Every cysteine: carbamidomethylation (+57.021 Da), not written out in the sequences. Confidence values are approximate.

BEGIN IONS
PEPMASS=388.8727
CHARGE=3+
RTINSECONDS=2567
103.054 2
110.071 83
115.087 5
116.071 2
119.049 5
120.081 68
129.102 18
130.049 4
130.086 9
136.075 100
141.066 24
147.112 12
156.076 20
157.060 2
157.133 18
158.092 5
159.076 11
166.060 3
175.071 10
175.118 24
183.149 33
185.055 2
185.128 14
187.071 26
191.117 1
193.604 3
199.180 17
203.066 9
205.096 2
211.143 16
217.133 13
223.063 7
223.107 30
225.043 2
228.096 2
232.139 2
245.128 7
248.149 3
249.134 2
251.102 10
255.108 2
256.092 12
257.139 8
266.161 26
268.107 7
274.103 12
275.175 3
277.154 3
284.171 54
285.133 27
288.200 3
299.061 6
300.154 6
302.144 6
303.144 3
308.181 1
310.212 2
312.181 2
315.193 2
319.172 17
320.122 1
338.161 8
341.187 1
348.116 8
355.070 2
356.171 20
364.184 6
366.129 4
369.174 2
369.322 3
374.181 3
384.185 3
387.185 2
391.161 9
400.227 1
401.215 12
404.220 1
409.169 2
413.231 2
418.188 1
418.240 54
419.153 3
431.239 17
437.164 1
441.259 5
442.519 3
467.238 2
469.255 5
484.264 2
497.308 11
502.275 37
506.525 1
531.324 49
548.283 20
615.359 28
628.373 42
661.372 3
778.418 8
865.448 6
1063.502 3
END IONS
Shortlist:
1. IADSYLAFHK [99%]
Formula: C55H81N13O15; Cleavages seen: 8 of 9; From protein: Hemerythrin-like domain-containing protein (HMPREF9195_01117, A0AA87NMS1)
Peak labels: 110.07 = Imm-H | 120.08 = Imm-F | 129.10 = y1-H2O | 130.09 = y1-NH3 | 136.08 = Imm-Y | 147.11 = y1 | 157.13 = a2 | 185.13 = b2 | 256.09 = int(ADS-H2O) | 266.16 = y2-H2O | 274.10 = int(ADS) | 284.17 = y2 | 300.15 = b3 | 308.18 = y5(2+) | 348.12 = int(DSY-H2O) | 356.17 = int(AFH) | 364.18 = int(SYL) | 366.13 = int(DSY) | 369.17 = b4-H2O | 387.19 = b4 | 413.23 = y3-H2O | 431.24 = y3 | 437.16 = int(ADSY) | 469.26 = int(LAFH) | 484.26 = y4-H2O | 502.28 = y4 | 615.36 = y5 | 778.42 = y6 | 865.45 = y7
Likely co-fragmented peptide: FPLVSGR (2+, m/z 388.23): 175.12 = y1 | 232.14 = y2 | 245.13 = b2 | 319.17 = y3 | 418.24 = y4 | 531.32 = y5 | 628.37 = y6

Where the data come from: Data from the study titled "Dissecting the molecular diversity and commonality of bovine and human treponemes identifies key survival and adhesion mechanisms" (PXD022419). Sample conditions: material: cell pellet. Digest: trypsin. Measurements were performed with Q Exactive as the instrument.